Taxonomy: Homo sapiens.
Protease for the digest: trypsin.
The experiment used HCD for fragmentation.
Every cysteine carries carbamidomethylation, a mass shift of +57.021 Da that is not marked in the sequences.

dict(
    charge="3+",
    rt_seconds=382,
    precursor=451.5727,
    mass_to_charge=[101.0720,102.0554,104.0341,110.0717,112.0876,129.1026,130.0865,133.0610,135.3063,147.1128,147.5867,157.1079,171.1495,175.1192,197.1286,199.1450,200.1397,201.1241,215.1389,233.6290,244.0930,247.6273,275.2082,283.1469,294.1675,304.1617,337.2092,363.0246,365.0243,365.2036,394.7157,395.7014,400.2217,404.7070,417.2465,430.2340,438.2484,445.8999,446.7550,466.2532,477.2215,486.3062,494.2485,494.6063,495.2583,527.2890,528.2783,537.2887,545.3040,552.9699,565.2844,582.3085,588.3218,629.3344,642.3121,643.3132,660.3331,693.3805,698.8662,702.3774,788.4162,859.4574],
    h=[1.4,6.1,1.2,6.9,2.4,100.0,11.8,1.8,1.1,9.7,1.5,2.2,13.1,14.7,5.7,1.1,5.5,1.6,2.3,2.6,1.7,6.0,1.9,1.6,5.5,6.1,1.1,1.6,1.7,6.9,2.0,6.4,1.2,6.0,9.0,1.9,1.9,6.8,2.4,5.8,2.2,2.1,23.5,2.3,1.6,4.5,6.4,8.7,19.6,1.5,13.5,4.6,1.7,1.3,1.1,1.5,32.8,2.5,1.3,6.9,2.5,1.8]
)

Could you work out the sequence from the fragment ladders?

Precursor at m/z 451.5727 and 3+, hence neutral mass 1351.696 Da.

Take water plus a proton (19.018) as the start and read the y series from the C-terminus:
y1 175.1192: +156.1014 = R
y2 304.1617: +129.0425 = E
y3 417.2465: +113.0848 = L/I
y4 545.3040: +128.0575 = Q
y5 660.3331: +115.0291 = D
y6 788.4162: +128.0831 = K
y7 859.4574: +71.0412 = A
Last y -> MH+ (whole peptide): 493.25 = an open gap

b ions: N-terminus first, starting mass one proton (1.007):
b2 294.1675: +293.1602 = tentatively H + R, order unknown
b3 365.2036: +71.0361 = A
b4 494.2485: +129.0449 = E
b5 565.2844: +71.0359 = A
b6 693.3805: +128.0961 = K

Sequence with mass gaps: [gap 293.1602]AEAKDQLER. Each L may be isoleucine.

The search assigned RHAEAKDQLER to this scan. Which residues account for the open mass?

RH accounts for the 293.1602 gap (calc. 293.160).
The whole peptide comes to 1351.696 Da, against 1351.696 measured.

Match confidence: 0.99
Annotation: {"imm Q": 101.0720, "imm E": 102.0554, "imm H": 110.0717, "imm R-NH3": 112.0876, "b2^2": 147.5867, "y1-H2O": 157.1079, "y1": 175.1192, "internal AK": 200.1397, "internal DQ": 244.0930, "b4^2": 247.6273, "b5^2": 283.1469, "b2": 294.1675, "y2": 304.1617, "a3": 337.2092, "b3": 365.2036, "y6^2": 394.7157, "b7-H2O^2": 395.7014, "y3-NH3": 400.2217, "b7^2": 404.7070, "y3": 417.2465, "y7^2": 430.2340, "parent-NH3^3": 445.8999, "a4": 466.2532, "b4-NH3": 477.2215, "b4": 494.2485, "y4-H2O": 527.2890, "y4-NH3": 528.2783, "a5": 537.2887, "y4": 545.3040, "b5": 565.2844, "y5-H2O": 642.3121, "y5-NH3": 643.3132, "y5": 660.3331, "b6": 693.3805, "y6": 788.4162, "y7": 859.4574}